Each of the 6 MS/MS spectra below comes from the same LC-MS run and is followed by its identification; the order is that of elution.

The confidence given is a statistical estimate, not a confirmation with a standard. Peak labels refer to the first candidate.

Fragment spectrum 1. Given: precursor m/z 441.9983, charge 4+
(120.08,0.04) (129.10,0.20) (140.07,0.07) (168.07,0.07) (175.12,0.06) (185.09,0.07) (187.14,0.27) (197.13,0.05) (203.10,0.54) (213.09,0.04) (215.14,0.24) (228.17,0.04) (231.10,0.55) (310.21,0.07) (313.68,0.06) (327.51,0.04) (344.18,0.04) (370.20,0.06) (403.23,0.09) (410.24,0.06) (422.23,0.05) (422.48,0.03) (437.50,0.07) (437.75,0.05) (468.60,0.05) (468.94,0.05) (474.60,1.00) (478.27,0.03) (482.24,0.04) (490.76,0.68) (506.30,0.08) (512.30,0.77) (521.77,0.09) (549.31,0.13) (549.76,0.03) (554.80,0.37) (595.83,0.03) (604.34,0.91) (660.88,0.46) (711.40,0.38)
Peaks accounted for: {"y1": 175.12, "int. IT-CO": 187.14, "int. IT-H2O": 197.13, "a2": 203.10, "b2-H2O": 213.09, "int. IT": 215.14, "int. VK": 228.17, "b2": 231.10, "y5++": 313.68, "y8+++": 327.51, "b3": 344.18, "y9+++": 370.20, "y10+++": 403.23, "precursor-H2O++++": 437.50, "precursor-H2O++++ isotope": 437.75, "y12+++": 474.60, "y8-NH3++": 482.24, "y8++": 490.76, "y13+++": 512.30, "y9++": 554.80, "y10-NH3++": 595.83, "y10++": 604.34, "y11++": 660.88, "y12++": 711.40}
Best candidate: TEITIVKPQESAHRR
Probability correct: 99%

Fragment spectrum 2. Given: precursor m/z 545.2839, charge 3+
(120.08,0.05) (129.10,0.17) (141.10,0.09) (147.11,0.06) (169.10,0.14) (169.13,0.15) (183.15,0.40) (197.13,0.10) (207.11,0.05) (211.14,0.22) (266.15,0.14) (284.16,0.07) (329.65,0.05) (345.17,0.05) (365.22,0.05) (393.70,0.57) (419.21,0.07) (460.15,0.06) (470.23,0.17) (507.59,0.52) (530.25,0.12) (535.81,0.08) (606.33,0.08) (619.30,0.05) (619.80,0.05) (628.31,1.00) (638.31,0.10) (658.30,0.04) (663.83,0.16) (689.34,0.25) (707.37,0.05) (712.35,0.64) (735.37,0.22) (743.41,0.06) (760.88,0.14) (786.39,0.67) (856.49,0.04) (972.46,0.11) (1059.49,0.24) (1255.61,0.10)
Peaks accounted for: {"y1-H2O": 129.10, "int. PA-CO": 141.10, "y1": 147.11, "int. PA": 169.10, "int. PV-CO": 169.13, "a2": 183.15, "int. PV": 197.13, "b2": 211.14, "int. PPA": 266.15, "int. PVS": 284.16, "y5++": 345.17, "int. PAPV": 365.22, "y6++": 393.70, "int. PVSGE": 470.23, "y14+++": 507.59, "y9++": 530.25, "y11-H2O++": 619.30, "y11-NH3++": 619.80, "y11++": 628.31, "y12++": 663.83, "y5": 689.34, "y13++": 712.35, "b14-H2O++": 735.37, "y14++": 760.88, "y6": 786.39, "y8": 972.46, "y9": 1059.49, "y11": 1255.61}
Best candidate: LPPAPVSGEPPERC(+57.02)K
Probability correct: 99%

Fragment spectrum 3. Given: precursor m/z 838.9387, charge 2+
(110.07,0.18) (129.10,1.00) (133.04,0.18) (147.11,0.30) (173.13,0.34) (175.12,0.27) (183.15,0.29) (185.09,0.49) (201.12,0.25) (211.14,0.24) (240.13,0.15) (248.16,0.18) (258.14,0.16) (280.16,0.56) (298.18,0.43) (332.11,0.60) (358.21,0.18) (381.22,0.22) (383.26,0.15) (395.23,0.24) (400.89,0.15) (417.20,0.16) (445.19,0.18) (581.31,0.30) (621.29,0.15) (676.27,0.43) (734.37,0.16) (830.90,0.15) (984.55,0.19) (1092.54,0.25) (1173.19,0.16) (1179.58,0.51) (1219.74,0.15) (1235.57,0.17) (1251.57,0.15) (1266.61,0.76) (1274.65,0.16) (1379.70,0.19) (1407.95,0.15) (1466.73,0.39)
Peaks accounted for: {"y1-H2O": 129.10, "imm. C(cam)": 133.04, "y1": 147.11, "a2": 183.15, "b2": 211.14, "y2-H2O": 258.14, "b3-H2O": 280.16, "b3": 298.18, "y9": 1092.54, "y10": 1179.58, "y11": 1266.61, "y12": 1379.70, "y13": 1466.73}
Best candidate: LPSISSTTC(+57.02)GRQLEK
Probability correct: 90%

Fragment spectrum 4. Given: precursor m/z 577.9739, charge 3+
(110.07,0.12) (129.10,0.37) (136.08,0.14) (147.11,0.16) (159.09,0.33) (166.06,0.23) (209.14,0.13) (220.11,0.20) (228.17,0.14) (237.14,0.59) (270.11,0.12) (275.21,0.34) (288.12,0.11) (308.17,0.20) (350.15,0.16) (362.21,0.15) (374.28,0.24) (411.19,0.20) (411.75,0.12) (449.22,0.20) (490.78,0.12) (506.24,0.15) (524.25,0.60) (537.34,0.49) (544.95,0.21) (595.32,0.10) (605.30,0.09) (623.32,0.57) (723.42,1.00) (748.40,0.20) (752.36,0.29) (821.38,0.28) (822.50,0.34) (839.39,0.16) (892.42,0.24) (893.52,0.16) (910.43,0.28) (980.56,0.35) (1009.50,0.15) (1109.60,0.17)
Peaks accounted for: {"imm. H": 110.07, "y1-H2O": 129.10, "imm. Y": 136.08, "y1": 147.11, "imm. W": 159.09, "a2": 209.14, "int. VK": 228.17, "b2": 237.14, "int. ASE-H2O": 270.11, "y2": 275.21, "int. ASE": 288.12, "b3": 308.17, "int. WY": 350.15, "y5++": 362.21, "y3": 374.28, "b8-H2O++": 411.19, "y6++": 411.75, "int. VWY": 449.22, "y8++": 490.78, "b5-H2O": 506.24, "b5": 524.25, "y4": 537.34, "y14+++": 544.95, "a6": 595.32, "b6-H2O": 605.30, "b6": 623.32, "y5": 723.42, "y13++": 748.40, "b7": 752.36, "b8-H2O": 821.38, "b8": 839.39, "b9-H2O": 892.42, "y7": 893.52, "b9": 910.43, "y8": 980.56, "b10": 1009.50, "y9": 1109.60}
Best candidate: VHASEVESAVWYVKK
Probability correct: 99%

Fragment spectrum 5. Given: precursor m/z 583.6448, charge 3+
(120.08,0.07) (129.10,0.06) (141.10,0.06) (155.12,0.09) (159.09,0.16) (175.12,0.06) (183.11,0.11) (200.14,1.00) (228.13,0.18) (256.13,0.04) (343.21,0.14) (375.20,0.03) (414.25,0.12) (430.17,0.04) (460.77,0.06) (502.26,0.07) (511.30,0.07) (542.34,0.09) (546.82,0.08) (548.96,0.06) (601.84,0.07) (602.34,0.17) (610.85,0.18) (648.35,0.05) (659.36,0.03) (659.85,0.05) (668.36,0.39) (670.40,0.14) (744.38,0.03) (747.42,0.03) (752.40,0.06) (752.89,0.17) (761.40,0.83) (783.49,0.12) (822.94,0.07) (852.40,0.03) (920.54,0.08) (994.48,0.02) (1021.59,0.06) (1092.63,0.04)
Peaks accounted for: {"imm. W": 159.09, "y1": 175.12, "a2": 200.14, "b2": 228.13, "y3": 343.21, "y4": 414.25, "int. WDQ": 430.17, "y8++": 460.77, "y9++": 511.30, "y5": 542.34, "y10++": 546.82, "y11-H2O++": 601.84, "y11-NH3++": 602.34, "y11++": 610.85, "y12-H2O++": 659.36, "y12-NH3++": 659.85, "y12++": 668.36, "y6": 670.40, "b13++": 752.40, "y13-NH3++": 752.89, "y13++": 761.40, "y7": 783.49, "y8": 920.54, "y9": 1021.59, "y10": 1092.63}
Best candidate: NIWDQATHLQKAPAR
Probability correct: 99%

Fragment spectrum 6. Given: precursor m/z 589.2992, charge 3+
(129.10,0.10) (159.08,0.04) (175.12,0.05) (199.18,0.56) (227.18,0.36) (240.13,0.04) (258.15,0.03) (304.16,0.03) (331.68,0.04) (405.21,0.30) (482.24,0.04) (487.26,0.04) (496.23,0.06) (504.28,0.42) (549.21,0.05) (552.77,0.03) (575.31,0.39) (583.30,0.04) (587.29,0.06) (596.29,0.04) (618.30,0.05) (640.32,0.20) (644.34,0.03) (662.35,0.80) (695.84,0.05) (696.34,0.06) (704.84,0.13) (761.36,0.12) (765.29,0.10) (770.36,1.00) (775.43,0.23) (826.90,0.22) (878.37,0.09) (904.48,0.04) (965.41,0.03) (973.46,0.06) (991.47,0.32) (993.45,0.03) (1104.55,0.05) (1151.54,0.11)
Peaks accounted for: {"int. SA": 159.08, "y1": 175.12, "a2": 199.18, "b2": 227.18, "int. EK-H2O": 240.13, "int. EK": 258.15, "y2": 304.16, "y6++": 331.68, "y3": 405.21, "b4": 487.26, "b8++": 496.23, "y4": 504.28, "b9++": 552.77, "y5": 575.31, "precursor-H2O+++": 583.30, "b10-H2O++": 587.29, "b10++": 596.29, "y11++": 640.32, "y6-H2O": 644.34, "y6": 662.35, "y12-H2O++": 695.84, "y12-H2O++ isotope": 696.34, "y12++": 704.84, "y13-H2O++": 761.36, "y13++": 770.36, "y7": 775.43, "y14++": 826.90, "y8": 904.48, "b8-H2O": 973.46, "b8": 991.47, "b9": 1104.55, "y10": 1151.54}
Best candidate: LLMEKC(+57.02)SELSAVTER
Probability correct: 99%

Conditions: The sample: run type: standard. Fragmentation = HCD. Material: synthetic peptides.